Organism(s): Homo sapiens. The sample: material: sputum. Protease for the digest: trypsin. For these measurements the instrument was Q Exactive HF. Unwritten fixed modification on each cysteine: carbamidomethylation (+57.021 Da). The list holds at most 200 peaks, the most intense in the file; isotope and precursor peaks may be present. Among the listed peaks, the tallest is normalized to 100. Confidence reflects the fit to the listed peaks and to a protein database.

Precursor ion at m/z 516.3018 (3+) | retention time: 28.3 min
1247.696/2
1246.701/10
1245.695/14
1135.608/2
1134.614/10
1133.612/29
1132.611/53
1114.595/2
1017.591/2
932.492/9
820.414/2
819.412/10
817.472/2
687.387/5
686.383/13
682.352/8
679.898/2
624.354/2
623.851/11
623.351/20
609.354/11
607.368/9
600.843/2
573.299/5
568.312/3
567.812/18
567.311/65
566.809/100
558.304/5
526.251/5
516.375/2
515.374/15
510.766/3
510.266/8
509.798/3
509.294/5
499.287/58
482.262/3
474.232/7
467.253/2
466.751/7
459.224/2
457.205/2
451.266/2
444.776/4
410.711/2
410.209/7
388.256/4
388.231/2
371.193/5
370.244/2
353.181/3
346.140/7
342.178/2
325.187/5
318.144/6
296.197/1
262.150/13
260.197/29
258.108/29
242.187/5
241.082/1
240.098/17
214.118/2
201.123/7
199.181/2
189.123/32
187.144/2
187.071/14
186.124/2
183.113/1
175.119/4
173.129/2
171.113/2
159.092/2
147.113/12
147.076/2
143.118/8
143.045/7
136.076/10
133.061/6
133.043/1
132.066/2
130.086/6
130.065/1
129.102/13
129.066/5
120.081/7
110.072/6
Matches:
* LSLHRPALEDLLLG (0.99)
Modified residues: none
Observed mass: 1545.884 Da
Peptide ends: one end was not made by the enzyme
Order not shown by the fragments: L1-S2, L3-H4, P6-A7, L13-G14
Identified fragments: immonium H 110.07 | y_2-18 171.11 | a_2 173.13 | b_2-18 183.11 | y_2 189.12 | b_2 201.12 | b_3-18 296.20 | b_7^2+ 388.23 | b_8^2+ 444.78 | b_4 451.27 | b_9^2+ 509.29 | b_9^2+ M+1 509.80 | int. PALED 526.25 | b_10^2+ 566.81 | b_10^2+ M+1 567.31 | b_10^2+ M+2 567.81 | b_10^2+ M+3 568.31 | b_5 607.37 | b_11^2+ 623.35 | b_11^2+ M+1 623.85 | b_11^2+ M+2 624.35 | b_12^2+ 679.90 | b_9 1017.59 | b_10-18 1114.60 | b_10 1132.61 | b_10 M+1 1133.61 | b_10 M+2 1134.61 | b_10 M+3 1135.61 | b_11 1245.70 | b_11 M+1 1246.70 | b_11 M+2 1247.70